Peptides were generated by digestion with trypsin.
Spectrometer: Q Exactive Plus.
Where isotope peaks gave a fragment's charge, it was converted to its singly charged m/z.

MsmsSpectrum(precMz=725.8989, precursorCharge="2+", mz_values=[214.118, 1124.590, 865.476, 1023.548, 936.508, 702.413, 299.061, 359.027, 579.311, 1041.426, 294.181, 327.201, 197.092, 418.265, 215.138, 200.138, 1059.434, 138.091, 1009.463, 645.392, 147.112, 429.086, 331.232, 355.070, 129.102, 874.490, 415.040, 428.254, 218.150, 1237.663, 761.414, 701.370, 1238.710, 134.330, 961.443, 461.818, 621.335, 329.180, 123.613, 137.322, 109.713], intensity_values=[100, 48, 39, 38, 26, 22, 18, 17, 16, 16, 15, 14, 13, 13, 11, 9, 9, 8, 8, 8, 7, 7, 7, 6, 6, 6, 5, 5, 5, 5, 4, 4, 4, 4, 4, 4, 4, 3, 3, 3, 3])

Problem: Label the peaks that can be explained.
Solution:
y1-H2O	129.102
y1	147.112
b2-NH3	197.092
y2-H2O	200.138
b2	214.118
int IT	215.138
y2	218.150
b3	327.201
int NIT	329.180
y3	331.232
y4	418.265
b4	428.254
y6	645.392
y7	702.413
y8	865.476
y9	936.508
y10	1023.548
y11	1124.590
y12	1237.663

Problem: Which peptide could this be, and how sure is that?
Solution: VNITSAYGNISLAK, probability 0.99